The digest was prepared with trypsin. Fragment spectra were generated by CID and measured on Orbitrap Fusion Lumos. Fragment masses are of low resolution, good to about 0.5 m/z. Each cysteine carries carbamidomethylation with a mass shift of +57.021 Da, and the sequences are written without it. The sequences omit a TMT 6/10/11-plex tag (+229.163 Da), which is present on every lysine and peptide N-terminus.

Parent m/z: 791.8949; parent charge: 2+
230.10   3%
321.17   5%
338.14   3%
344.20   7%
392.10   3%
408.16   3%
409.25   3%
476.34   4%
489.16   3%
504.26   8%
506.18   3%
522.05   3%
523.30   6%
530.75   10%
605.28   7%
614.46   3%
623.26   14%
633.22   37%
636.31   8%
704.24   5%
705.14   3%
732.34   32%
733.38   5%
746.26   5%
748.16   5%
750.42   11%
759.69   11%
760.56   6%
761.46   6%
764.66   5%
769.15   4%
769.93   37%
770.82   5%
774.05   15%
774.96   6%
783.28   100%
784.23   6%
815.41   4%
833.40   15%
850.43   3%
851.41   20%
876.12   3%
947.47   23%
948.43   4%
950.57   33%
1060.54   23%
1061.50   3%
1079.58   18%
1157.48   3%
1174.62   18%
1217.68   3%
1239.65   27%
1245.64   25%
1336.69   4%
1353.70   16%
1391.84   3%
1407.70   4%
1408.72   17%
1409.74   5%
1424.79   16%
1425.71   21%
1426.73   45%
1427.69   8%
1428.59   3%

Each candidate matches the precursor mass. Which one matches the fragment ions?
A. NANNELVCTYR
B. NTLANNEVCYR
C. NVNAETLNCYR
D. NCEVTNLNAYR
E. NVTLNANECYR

The answer is D. b and y ion matches: 5 for A, 5 for B, 5 for C, 19 for D and 5 for E.

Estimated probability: 99%
Ion assignments:
321.17: y2-NH3
338.14: y2
344.20: b1
409.25: y3
476.34: a2
504.26: b2
506.18: y4-NH3
523.30: y4
605.28: a3
633.22: b3
636.31: y5
732.34: b4
750.42: y6
783.28: parent-H2O^2
815.41: b5-H2O
833.40: b5
851.41: y7
947.47: b6
948.43: b6 M+1
950.57: y8
1060.54: b7
1079.58: y9
1157.48: b8-NH3
1174.62: b8
1217.68: a9
1239.65: y10
1245.64: b9
1408.72: b10
1409.74: b10 M+1